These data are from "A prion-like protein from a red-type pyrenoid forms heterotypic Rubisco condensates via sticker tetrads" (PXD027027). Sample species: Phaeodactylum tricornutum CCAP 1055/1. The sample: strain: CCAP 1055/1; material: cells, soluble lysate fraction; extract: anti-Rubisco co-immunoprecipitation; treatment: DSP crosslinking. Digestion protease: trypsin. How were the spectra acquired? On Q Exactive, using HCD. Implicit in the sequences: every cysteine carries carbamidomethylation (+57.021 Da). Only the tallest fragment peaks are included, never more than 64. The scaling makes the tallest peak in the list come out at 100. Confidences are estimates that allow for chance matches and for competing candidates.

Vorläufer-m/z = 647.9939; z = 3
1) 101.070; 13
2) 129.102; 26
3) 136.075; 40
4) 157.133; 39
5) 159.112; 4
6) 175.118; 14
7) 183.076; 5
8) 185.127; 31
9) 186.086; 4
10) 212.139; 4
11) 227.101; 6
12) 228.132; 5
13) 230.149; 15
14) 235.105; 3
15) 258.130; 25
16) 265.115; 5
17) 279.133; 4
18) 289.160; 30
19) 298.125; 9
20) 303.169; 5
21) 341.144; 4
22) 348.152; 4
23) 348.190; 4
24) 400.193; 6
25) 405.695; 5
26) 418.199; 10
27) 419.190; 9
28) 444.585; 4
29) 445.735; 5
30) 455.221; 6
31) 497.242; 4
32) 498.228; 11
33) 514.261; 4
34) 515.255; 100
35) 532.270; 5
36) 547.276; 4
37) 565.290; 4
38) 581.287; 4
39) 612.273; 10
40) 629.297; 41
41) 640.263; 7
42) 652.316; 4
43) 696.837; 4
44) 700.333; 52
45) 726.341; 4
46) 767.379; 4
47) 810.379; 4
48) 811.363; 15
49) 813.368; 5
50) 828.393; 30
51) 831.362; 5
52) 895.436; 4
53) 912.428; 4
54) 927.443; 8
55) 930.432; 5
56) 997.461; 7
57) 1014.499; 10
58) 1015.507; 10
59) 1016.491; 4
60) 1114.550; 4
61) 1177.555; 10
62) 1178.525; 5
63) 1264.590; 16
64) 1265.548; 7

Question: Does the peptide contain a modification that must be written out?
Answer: None.

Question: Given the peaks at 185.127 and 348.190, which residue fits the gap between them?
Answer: Difference 163.063, in line with tyrosine (Y) (residue mass 163.063).

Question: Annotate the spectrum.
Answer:
- y1, 175.12
- y3, 289.16
- y4, 418.20
- y5, 515.26
- y5(2+), 258.13
- y6, 629.30
- y7, 700.33
- y8, 828.39
- y10, 1014.50
- y11, 1177.56
- y12, 1264.59
- y13(2+), 696.84
- b2, 185.13
- b3, 348.19
- b9, 1015.51
- y4-H2O, 400.19
- y5-H2O, 497.24
- y5-NH3, 498.23
- y6-NH3, 612.27
- y8-H2O, 810.38
- y8-NH3, 811.36
- y8-H2O(2+), 405.70
- y10-NH3, 997.46
- b5-H2O, 532.27
- a2, 157.13
- AN internal, 186.09
- TK-H2O internal, 212.14
- PE internal, 227.10
- VQ internal, 228.13
- TK internal, 230.15
- AY internal, 235.11
- YT internal, 265.12
- NPE internal, 341.14
- immonium Q, 101.07
- immonium Y, 136.08

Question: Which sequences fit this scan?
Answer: IAYTTKSYSVQANPEGGR
Confidence: 99%